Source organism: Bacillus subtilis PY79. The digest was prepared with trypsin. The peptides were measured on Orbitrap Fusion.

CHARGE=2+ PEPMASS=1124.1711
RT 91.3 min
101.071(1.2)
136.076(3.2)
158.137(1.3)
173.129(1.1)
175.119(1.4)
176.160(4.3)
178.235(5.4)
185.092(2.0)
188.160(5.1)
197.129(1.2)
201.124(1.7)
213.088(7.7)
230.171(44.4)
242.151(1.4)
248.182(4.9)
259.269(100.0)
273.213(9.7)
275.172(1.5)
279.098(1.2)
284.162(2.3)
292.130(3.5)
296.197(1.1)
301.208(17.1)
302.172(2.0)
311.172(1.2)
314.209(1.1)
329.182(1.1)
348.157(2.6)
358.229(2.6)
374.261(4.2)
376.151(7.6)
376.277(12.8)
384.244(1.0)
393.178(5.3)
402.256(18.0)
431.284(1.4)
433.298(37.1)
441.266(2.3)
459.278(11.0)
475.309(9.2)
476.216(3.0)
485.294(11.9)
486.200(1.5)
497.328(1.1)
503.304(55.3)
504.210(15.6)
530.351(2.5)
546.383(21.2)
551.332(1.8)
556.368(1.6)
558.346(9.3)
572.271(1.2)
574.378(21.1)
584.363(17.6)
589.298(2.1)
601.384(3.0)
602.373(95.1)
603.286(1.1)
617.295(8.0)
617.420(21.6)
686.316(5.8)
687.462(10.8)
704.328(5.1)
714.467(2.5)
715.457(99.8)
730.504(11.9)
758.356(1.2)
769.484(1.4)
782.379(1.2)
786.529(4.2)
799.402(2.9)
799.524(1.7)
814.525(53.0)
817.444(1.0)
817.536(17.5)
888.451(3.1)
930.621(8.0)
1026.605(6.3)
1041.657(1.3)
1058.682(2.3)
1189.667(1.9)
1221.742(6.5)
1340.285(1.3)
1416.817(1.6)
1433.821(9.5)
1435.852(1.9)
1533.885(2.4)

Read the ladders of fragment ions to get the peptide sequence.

Converting the precursor at m/z 1124.1711 (2+) to neutral mass gives 2246.328 Da.

y ions: C-terminus first, starting mass water plus a proton (19.018):
y1 376.277: +357.259 = K(+229.16)
y2 433.298: +57.021 = G
y3 546.383: +113.085 = L/I
y4 617.420: +71.037 = A
y5 730.504: +113.084 = L/I
y6 817.536: +87.032 = S
y7 930.621: +113.085 = L/I
y8 1058.682: +128.061 = Q
y9 1221.742: +163.060 = Y
y11 1433.821: +212.079 = possibly D + P (order not shown)
Last y ion to MH+: 813.51 = an unassigned stretch

In the b series, reading runs from the N-terminus and begins at a proton (1.007):
b1 301.208: +300.201 = A with the terminal +229.16
b2 402.256: +101.048 = T
b3 503.304: +101.048 = T
b4 602.373: +99.069 = V
b5 715.457: +113.084 = L/I
b6 814.525: +99.068 = V
b8 1026.605: +212.080 = possibly D + P (order not shown)
b9 1189.667: +163.062 = Y

Sequence with mass gaps: (+229.16)-ATTVLV<212.080>YQLSLALGK(+229.16). I and L are not distinguished.

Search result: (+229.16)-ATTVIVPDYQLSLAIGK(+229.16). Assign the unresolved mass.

The gap of 212.080 is PD, calculated 212.080.
Calculated mass 2246.329 Da; observed 2246.328 Da.

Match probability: 0.99
Ions assigned: y(1) = 376.28, y(2) = 433.30, y(3) = 546.38, y(4) = 617.42, y(5) = 730.50, y(6) = 817.54, y(7) = 930.62, y(8) = 1058.68, y(9) = 1221.74, y(11) = 1433.82, b(1) = 301.21, b(2) = 402.26, b(3) = 503.30, b(4) = 602.37, b(5) = 715.46, b(6) = 814.53, b(8) = 1026.61, b(9) = 1189.67, y(6)-18 = 799.52, y(8)-17 = 1041.66, b(2)-18 = 384.24, b(3)-18 = 485.29, b(4)-18 = 584.36, a(1) = 273.21, a(2) = 374.26, a(3) = 475.31, a(4) = 574.38, a(5) = 687.46, a(6) = 786.53, int(TV-28) = 173.13, int(PD-28) = 185.09, int(VP) = 197.13, int(TV) = 201.12, int(PD) = 213.09, int(QL) = 242.15, int(DY) = 279.10, int(TTV-18) = 284.16, int(YQ) = 292.13, int(TVI-18) = 296.20, int(TTV) = 302.17, int(QLS-18) = 311.17, int(TVI) = 314.21, int(QLS) = 329.18, int(PDY) = 376.15, int(PDYQ) = 504.21, int(PDYQL) = 617.30, int(PDYQLS) = 704.33, imm. Q = 101.07, imm. Y = 136.08, intact tag = 230.17